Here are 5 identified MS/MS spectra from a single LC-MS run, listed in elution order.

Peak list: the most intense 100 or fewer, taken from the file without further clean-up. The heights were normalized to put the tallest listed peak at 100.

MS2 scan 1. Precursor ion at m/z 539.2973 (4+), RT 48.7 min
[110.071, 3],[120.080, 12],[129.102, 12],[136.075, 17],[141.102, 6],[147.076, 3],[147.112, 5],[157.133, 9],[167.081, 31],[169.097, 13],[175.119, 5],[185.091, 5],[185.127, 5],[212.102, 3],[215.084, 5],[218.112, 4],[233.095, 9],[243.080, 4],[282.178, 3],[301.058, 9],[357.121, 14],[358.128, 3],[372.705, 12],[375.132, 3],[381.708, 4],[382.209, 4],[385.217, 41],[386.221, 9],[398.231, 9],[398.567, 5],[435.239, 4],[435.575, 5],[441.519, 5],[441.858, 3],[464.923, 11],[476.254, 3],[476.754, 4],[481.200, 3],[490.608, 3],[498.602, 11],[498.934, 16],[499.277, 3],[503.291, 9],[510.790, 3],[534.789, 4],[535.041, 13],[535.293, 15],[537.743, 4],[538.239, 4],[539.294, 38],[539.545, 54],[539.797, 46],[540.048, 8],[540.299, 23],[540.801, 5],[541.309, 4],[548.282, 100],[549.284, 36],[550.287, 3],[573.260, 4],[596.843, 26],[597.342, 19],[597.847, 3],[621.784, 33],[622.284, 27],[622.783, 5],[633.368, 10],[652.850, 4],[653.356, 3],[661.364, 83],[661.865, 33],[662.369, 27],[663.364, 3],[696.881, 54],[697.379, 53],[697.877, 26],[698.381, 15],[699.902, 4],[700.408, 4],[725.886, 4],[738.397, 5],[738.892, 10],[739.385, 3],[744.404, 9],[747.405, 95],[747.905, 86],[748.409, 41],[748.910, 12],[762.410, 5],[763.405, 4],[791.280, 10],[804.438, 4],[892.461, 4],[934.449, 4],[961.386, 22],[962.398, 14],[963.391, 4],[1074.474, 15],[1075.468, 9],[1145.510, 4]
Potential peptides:
  RLDYITAEIKRYESQLR: 0.99
Chemical formula: C95H156N28O29
Calculated monoisotopic mass: 2153.1593 Da
Precursor mass error: +0.4 ppm
Cleavages seen: 8 of 16
Assigned peaks: 136.075: imm(Y), 175.119: y1, 372.705: b6-H2O^2, 381.708: b6^2, 382.209: b6^2 isotope, 385.217: b3, 386.221: b3 isotope, 398.231: y9^3, 398.567: y9^3 isotope, 464.923: y11^3, 476.254: y7^2, 498.602: y12^3, 498.934: y12^3 isotope, 503.291: y4, 534.789: precursor-H2O^4, 535.041: precursor-NH3^4, 535.293: precursor-NH3^4 isotope, 539.294: precursor^4, 539.545: precursor^4 isotope, 539.797: precursor^4 2nd isotope, 540.048: precursor^4 3rd isotope, 548.282: b4, 549.284: b4 isotope, 550.287: b4 2nd isotope, 596.843: y9^2, 597.342: y9^2 isotope, 597.847: y9^2 2nd isotope, 633.368: a5, 652.850: y10-NH3^2, 653.356: y10-NH3^2 isotope, 661.364: b5, 662.369: b5 isotope, 696.881: y11^2, 697.379: y11^2 isotope, 697.877: y11^2 2nd isotope, 698.381: y11^2 3rd isotope, 738.397: y12-H2O^2, 738.892: y12-NH3^2, 744.404: b6-H2O, 747.405: y12^2, 747.905: y12^2 isotope, 748.409: y12^2 2nd isotope, 748.910: y12^2 3rd isotope, 762.410: b6

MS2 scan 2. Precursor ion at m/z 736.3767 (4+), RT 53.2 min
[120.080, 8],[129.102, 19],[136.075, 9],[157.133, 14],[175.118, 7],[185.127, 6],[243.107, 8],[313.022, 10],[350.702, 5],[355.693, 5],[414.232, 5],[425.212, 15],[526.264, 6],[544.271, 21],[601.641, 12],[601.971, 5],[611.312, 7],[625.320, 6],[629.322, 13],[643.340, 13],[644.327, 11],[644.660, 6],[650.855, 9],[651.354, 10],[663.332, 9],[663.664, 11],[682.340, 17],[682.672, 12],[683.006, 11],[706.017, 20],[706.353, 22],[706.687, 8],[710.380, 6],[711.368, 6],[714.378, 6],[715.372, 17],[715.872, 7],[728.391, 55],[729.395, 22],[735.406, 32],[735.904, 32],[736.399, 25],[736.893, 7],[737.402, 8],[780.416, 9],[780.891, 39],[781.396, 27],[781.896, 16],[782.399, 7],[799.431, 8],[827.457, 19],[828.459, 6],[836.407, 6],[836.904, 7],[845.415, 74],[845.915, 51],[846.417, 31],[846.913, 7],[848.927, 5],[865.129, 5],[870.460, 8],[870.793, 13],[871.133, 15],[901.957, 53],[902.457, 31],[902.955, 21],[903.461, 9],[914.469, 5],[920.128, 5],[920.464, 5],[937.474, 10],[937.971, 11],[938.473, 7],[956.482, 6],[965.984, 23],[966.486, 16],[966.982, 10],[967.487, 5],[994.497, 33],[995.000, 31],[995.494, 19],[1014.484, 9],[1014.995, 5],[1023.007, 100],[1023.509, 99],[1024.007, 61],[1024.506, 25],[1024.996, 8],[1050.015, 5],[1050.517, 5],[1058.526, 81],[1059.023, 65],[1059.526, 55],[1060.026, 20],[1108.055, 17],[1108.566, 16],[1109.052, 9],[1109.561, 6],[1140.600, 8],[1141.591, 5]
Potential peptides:
  AIKNDSVVAGGGAIEMELSKYLRDYSR: 0.99
Chemical formula: C127H208N36O42S
Calculated monoisotopic mass: 2941.4968 Da
Precursor mass error: -6.5 ppm
Cleavages seen: 15 of 26
Assigned peaks: 136.075: imm(Y), 157.133: a2, 175.118: y1, 185.127: b2, 243.107: int(AGGG), 355.693: b7-H2O^2, 414.232: b8^2, 425.212: y3, 601.641: y14^3, 601.971: y14^3 isotope, 611.312: b6-H2O, 625.320: y15^3, 629.322: b6, 644.327: y16^3, 644.660: y16^3 isotope, 650.855: y10^2, 651.354: y10^2 isotope, 663.332: y17^3, 663.664: y17^3 isotope, 682.340: y18^3, 682.672: y18^3 isotope, 683.006: y18^3 2nd isotope, 706.017: y19^3, 706.353: y19^3 isotope, 706.687: y19^3 2nd isotope, 710.380: b7-H2O, 711.368: b7-NH3, 715.372: y11^2, 715.872: y11^2 isotope, 728.391: b7, 729.395: b7 isotope, 780.891: y12^2, 781.396: y12^2 isotope, 781.896: y12^2 2nd isotope, 782.399: y12^2 3rd isotope, 827.457: b8, 828.459: b8 isotope, 836.407: y13-H2O^2, 836.904: y13-NH3^2, 845.415: y13^2, 845.915: y13^2 isotope, 846.417: y13^2 2nd isotope, 846.913: y13^2 3rd isotope, 901.957: y14^2, 902.457: y14^2 isotope, 902.955: y14^2 2nd isotope, 903.461: y14^2 3rd isotope, 920.128: y25^3, 920.464: y25^3 isotope, 937.474: y15^2, 937.971: y15^2 isotope, 938.473: y15^2 2nd isotope, 965.984: y16^2, 966.486: y16^2 isotope, 966.982: y16^2 2nd isotope, 967.487: y16^2 3rd isotope, 994.497: y17^2, 995.000: y17^2 isotope, 995.494: y17^2 2nd isotope, 1014.484: y18-NH3^2, 1014.995: y18-NH3^2 isotope, 1023.007: y18^2, 1023.509: y18^2 isotope, 1024.007: y18^2 2nd isotope, 1024.506: y18^2 3rd isotope, 1050.015: y19-NH3^2, 1050.517: y19-NH3^2 isotope, 1058.526: y19^2, 1059.023: y19^2 isotope, 1059.526: y19^2 2nd isotope, 1060.026: y19^2 3rd isotope, 1108.055: y20^2, 1108.566: y20^2 isotope, 1140.600: b13

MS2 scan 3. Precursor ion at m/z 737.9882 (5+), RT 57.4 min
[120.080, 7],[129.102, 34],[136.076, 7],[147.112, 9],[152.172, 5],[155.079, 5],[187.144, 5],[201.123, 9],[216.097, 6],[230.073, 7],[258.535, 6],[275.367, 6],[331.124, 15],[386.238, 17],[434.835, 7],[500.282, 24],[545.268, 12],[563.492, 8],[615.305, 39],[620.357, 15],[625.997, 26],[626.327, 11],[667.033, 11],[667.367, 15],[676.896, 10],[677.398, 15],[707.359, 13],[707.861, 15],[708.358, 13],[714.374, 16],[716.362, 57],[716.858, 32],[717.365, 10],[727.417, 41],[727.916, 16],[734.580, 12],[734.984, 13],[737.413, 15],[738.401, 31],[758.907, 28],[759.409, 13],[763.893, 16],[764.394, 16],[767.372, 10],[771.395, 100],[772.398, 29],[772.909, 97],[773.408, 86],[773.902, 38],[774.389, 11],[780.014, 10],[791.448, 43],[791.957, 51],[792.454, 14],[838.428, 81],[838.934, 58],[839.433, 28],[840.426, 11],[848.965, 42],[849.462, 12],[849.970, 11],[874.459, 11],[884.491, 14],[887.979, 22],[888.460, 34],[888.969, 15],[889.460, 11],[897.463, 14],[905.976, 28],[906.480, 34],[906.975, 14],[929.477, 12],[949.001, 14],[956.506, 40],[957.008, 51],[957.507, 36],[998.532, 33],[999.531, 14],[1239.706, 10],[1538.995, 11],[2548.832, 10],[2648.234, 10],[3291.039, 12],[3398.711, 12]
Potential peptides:
  GMDKILLSSGRDASLMVTNDGATILKNIGVDNPAAK: 0.99
Chemical formula: C156H269N45O53S2
Calculated monoisotopic mass: 3684.9179 Da
Precursor mass error: -3.6 ppm
Cleavages seen: 19 of 35
Assigned peaks: 129.102: y1-H2O, 147.112: y1, 201.123: y2-NH3, 216.097: int(TN), 331.124: int(TND), 386.238: y4, 500.282: y5, 545.268: b5, 615.305: y6, 620.357: y12^2, 625.997: b18^3, 626.327: b18^3 isotope, 676.896: y13^2, 677.398: y13^2 isotope, 707.359: b14-H2O^2, 707.861: b14-NH3^2, 708.358: b14-NH3^2 isotope, 714.374: y7, 716.362: b14^2, 716.858: b14^2 isotope, 717.365: b14^2 2nd isotope, 727.417: y14^2, 727.916: y14^2 isotope, 734.580: precursor-NH3^5, 763.893: b15-H2O^2, 764.394: b15-NH3^2, 771.395: y8, 772.398: y8 isotope, 772.909: b15^2, 773.408: b15^2 isotope, 791.448: y16^2, 838.428: b16^2, 838.934: b16^2 isotope, 839.433: b16^2 2nd isotope, 848.965: y17^2, 849.462: y17^2 isotope, 849.970: y17^2 2nd isotope, 884.491: y9, 887.979: b17^2, 897.463: y18-NH3^2, 905.976: y18^2, 906.480: y18^2 isotope, 906.975: y18^2 2nd isotope, 929.477: b18-H2O^2, 956.506: y19^2, 957.008: y19^2 isotope, 957.507: y19^2 2nd isotope, 998.532: y10, 999.531: y10 isotope, 1239.706: y12

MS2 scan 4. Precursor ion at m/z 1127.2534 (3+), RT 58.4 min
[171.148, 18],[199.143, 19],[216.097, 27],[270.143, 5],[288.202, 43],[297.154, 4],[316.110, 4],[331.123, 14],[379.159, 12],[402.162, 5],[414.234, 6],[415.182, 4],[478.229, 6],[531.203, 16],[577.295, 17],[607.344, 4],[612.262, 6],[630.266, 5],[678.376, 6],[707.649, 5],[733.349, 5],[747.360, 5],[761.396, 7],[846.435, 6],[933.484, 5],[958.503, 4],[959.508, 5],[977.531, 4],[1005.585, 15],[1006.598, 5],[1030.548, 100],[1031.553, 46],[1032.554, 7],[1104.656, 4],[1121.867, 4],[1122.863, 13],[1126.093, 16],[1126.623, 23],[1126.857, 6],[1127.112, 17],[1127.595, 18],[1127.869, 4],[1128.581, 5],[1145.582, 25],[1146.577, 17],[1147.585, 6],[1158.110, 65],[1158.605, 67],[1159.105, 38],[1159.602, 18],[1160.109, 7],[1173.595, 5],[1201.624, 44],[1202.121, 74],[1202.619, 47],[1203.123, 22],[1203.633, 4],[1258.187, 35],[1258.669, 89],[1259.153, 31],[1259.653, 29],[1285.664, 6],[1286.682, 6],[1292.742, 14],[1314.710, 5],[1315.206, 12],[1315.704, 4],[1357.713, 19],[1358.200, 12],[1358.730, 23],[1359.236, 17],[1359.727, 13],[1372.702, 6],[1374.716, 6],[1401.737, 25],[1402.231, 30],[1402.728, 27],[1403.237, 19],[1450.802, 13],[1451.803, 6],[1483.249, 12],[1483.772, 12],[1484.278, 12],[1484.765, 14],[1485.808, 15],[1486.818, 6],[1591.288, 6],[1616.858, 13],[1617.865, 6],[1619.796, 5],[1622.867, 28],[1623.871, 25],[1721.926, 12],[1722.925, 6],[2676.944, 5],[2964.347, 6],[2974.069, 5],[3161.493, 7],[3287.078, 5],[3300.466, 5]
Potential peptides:
  VVSQYSSLLSPMSVNAVMKVIDPATATSVDLR at M+1: 0.90
Chemical formula: C147H248N38O48S2
Calculated monoisotopic mass: 3377.7575 Da
Cleavages seen: 16 of 31
Assigned peaks: 171.148: a2, 199.143: b2, 216.097: int(SQ), 270.143: int(PAT), 288.202: y2, 379.159: int(SQY), 414.234: b4, 478.229: int(VSQY), 577.295: b5, 733.349: b7-H2O, 846.435: b8-H2O, 933.484: y9, 959.508: b9-H2O, 977.531: b9, 1030.548: y10, 1031.553: y10 isotope, 1032.554: y10 2nd isotope, 1145.582: y11, 1146.577: y11 isotope, 1147.585: y11 2nd isotope, 1158.110: y22^2, 1158.605: y22^2 isotope, 1159.105: y22^2 2nd isotope, 1159.602: y22^2 3rd isotope, 1201.624: y23^2, 1202.121: y23^2 isotope, 1202.619: y23^2 2nd isotope, 1203.123: y23^2 3rd isotope, 1258.187: y24^2, 1258.669: y12, 1259.153: b24^2, 1259.653: b24^2 isotope, 1314.710: y25^2, 1315.206: y25^2 isotope, 1315.704: y25^2 2nd isotope, 1357.713: y13, 1401.737: y27^2, 1402.231: y27^2 isotope, 1402.728: y27^2 2nd isotope, 1403.237: y27^2 3rd isotope, 1483.249: y28^2, 1485.808: y14, 1486.818: y14 isotope, 1616.858: y15, 1617.865: y15 isotope

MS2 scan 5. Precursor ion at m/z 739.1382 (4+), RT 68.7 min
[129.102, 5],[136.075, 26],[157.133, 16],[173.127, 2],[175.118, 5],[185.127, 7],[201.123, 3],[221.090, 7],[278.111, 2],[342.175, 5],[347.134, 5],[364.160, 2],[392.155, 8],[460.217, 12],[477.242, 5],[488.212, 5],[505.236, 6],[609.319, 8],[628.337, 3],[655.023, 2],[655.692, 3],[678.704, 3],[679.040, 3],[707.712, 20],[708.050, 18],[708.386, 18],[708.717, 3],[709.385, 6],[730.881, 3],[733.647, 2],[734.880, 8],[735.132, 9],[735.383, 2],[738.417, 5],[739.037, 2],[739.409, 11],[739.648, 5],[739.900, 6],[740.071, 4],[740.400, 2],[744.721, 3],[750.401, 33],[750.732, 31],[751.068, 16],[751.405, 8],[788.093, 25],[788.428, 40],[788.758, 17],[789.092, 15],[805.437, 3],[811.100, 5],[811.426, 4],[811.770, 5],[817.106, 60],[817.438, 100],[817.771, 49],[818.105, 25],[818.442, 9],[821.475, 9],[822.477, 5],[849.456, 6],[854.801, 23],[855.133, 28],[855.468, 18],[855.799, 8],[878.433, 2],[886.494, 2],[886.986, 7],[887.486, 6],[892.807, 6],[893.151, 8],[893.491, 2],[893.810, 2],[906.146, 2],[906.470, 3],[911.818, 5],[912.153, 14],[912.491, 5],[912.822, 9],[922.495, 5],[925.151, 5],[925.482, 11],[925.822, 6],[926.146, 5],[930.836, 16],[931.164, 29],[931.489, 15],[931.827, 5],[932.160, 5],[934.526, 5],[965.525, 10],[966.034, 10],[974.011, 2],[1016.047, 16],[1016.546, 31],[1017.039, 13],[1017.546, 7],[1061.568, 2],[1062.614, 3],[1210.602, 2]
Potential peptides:
  YGGNLSLQSAMSVRFNSNGTQLLALRR: 0.90
Chemical formula: C126H209N41O39S
Calculated monoisotopic mass: 2952.5352 Da
Precursor mass error: -3.9 ppm
Cleavages seen: 11 of 26
Assigned peaks: 136.075: imm(Y), 175.118: y1, 221.090: b2, 278.111: b3, 342.175: int(GGNL), 364.160: a4, 392.155: b4, 477.242: a5, 488.212: b5-NH3, 505.236: b5, 655.023: y17^3, 678.704: y18^3, 679.040: y18^3 isotope, 707.712: y19^3, 708.050: y19^3 isotope, 708.386: y19^3 2nd isotope, 708.717: y19^3 3rd isotope, 734.880: precursor-NH3^4, 735.132: precursor-NH3^4 isotope, 735.383: precursor-NH3^4 2nd isotope, 750.401: y20^3, 750.732: y20^3 isotope, 751.068: y20^3 2nd isotope, 751.405: y20^3 3rd isotope, 788.093: y21^3, 788.428: y21^3 isotope, 788.758: y21^3 2nd isotope, 789.092: y21^3 3rd isotope, 817.106: y22^3, 817.438: y22^3 isotope, 817.771: y22^3 2nd isotope, 818.105: y22^3 3rd isotope, 854.801: y23^3, 855.133: y23^3 isotope, 855.468: y23^3 2nd isotope, 855.799: y23^3 3rd isotope, 892.807: y24^3, 911.818: y25^3, 912.153: y25^3 isotope, 912.491: y25^3 2nd isotope, 912.822: y25^3 3rd isotope, 930.836: y26^3, 931.164: y26^3 isotope

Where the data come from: The sample was taken from Homo sapiens. Digestion enzyme: trypsin. The spectra were recorded with HCD fragmentation.